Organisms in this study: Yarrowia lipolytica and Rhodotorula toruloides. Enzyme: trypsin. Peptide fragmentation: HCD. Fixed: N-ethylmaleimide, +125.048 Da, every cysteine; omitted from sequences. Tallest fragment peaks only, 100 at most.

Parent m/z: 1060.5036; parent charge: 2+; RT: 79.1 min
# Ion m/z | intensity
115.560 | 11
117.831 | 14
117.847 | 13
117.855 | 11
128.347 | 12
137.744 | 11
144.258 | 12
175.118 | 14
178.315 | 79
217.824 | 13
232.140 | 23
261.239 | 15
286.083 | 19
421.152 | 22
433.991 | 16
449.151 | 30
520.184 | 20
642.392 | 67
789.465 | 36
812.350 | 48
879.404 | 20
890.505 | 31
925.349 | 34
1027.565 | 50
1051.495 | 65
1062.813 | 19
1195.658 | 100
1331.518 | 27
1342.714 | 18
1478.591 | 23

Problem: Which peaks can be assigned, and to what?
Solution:
- y1, 175.12
- y2, 232.14
- b2, 286.08
- a3, 421.15
- b3, 449.15
- b4, 520.18
- y6, 642.39
- y7, 789.47
- y8, 890.51
- b8, 925.35
- y9, 1027.57
- precursor-18^2, 1051.50
- y11, 1195.66
- y12, 1342.71

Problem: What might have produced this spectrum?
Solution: CGYAGSNFPAHTFPSIIGR (99%)

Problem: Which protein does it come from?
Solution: Actin binding protein (Rt10032_c10g4092, A0A511KJH8, Rhodotorula toruloides), residues 19 to 37 (shared; other genes: 2).

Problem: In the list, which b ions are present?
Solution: b2, b3, b4 and b8.

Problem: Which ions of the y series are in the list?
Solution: y1, y2, y6, y7, y8, y9, y11 and y12.

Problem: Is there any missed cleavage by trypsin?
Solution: Missed sites: 0.